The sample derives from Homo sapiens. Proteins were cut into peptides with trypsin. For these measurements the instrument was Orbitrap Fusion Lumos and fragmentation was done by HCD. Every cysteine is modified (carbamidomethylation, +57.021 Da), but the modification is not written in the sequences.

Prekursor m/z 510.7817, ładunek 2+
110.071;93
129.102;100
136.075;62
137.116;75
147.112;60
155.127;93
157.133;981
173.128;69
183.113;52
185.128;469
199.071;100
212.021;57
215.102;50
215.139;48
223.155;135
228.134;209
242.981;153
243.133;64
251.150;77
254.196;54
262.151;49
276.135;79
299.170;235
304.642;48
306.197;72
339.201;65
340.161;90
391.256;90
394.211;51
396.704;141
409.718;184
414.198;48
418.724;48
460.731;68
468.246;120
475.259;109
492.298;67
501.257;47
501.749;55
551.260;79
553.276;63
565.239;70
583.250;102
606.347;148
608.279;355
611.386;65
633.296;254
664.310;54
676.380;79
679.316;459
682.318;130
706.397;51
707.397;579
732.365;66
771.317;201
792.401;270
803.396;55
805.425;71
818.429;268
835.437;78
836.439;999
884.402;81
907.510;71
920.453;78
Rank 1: ALETNTHVK(+8.01) [0.99]
Molecular formula: C37[13C]6H73N11[15N]2O15 | Order taken from the database: none
What each peak is: imm(H) = 110.071 | y1-H2O = 137.116 | y1 = 155.127 | a2 = 157.133 | b2 = 185.128 | int. LE-CO = 215.139 | int. LE = 243.133 | y2 = 254.196 | y3 = 391.256 | y7-H2O^2 = 409.718 | y7^2 = 418.724 | y8^2 = 475.259 | y4 = 492.298 | y5 = 606.347 | y6 = 707.397 | y7-H2O = 818.429 | y7 = 836.439